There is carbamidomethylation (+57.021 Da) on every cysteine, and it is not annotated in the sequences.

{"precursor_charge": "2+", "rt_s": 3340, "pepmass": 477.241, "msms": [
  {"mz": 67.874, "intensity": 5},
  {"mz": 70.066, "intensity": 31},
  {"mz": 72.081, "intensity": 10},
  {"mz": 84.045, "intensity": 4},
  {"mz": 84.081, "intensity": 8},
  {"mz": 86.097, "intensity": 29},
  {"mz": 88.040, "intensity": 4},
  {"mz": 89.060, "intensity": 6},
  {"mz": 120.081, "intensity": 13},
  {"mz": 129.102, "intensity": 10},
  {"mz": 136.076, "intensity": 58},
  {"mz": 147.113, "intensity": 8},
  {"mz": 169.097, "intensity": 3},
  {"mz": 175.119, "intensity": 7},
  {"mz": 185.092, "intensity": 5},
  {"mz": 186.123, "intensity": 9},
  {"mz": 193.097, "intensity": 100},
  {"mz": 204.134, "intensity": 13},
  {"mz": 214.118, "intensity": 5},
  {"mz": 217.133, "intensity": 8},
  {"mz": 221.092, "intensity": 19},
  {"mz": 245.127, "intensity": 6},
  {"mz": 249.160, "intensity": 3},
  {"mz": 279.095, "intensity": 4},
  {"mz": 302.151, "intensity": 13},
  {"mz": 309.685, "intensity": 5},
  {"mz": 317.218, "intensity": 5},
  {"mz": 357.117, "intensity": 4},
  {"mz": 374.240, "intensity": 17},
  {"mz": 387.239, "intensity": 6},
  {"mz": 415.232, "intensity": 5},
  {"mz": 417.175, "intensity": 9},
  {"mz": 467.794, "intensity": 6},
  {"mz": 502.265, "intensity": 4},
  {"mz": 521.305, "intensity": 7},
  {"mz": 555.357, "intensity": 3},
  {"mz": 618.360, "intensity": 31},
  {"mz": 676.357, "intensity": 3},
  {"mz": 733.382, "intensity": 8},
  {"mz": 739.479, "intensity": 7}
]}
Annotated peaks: {"147.113": "y(1)", "204.134": "y(2)", "317.218": "y(3)", "374.240": "y(4)", "521.305": "y(5)", "618.360": "y(6)", "309.685": "y(6)²⁺", "733.382": "y(7)", "221.092": "b(2)", "129.102": "y(1)-H2O", "186.123": "y(2)-H2O", "193.097": "a(2)", "217.133": "int. PF-CO", "245.127": "int. PF", "279.095": "int. YD", "302.151": "int. PFG", "415.232": "int. PFGL", "417.175": "int. DPFG", "70.066": "imm P", "84.081": "imm K-NH3", "86.097": "imm L/I", "88.040": "imm D", "120.081": "imm F", "136.076": "imm Y"}
Proposed peptide: GYDPFGLGK
Certainty: 99%
Share of listed intensity explained: 84% | Bond coverage: 7 of 8 | Precursor neutral mass: 952.467 Da | Cleavage: one end was not made by the enzyme | Residues whose order the peaks leave open: G1-Y2

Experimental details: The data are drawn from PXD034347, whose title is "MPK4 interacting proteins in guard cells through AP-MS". In terms of species, the sample is from Arabidopsis thaliana. Proteolysis was carried out with trypsin. For these measurements the instrument was Q Exactive and fragmentation was done by HCD.